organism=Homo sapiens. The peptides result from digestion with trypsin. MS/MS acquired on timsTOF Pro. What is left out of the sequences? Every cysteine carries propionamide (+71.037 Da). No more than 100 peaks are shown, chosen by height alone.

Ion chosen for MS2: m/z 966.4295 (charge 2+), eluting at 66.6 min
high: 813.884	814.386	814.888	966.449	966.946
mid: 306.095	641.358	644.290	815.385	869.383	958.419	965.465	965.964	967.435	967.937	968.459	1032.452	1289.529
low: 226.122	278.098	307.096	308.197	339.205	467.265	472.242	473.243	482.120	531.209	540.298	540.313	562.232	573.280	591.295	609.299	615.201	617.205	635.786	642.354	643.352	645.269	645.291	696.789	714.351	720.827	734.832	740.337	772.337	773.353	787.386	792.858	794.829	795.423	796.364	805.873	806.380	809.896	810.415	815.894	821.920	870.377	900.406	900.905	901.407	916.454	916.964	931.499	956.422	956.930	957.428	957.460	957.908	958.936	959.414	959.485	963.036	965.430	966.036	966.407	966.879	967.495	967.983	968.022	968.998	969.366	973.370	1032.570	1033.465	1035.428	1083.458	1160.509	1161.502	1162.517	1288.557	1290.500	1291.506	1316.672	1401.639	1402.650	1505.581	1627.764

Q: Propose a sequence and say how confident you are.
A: MCPQLQQYEMHGPEGL 99%

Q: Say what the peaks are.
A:
- 472.24: y5
- 609.30: y6
- 740.34: y7
- 869.38: y8
- 1032.45: y9
- 1160.51: y10
- 1288.56: y11
- 1401.64: y12
- 813.88: y14^2
- 306.10: b2
- 531.21: b4
- 644.29: b5
- 772.34: b6
- 900.41: b7
- 591.30: y6-H2O
- 635.79: y11-H2O^2
- 278.10: a2
- 957.43: precursor-H2O^2
- 957.91: precursor-NH3^2
- 339.21: internal PQL
- 467.27: internal PQLQ
- 307.10: b2+i
- 473.24: y5+i
- 645.29: b5+i
- 814.39: y14^2+i
- 814.89: y14^2+2i
- 815.39: y14^2+3i
- 901.41: b7+i
- 1402.65: y12+i

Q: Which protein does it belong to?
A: Alpha-2-macroglobulin (A2M, P01023), residues 688 to 703.

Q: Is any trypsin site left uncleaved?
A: It has none.

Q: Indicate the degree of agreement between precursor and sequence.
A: +3.6 ppm, based on a calculated m/z of 966.4261.

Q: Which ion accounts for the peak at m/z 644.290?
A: It is b5 at m/z 644.290: the first 5 residues (MCPQL), charge 1+.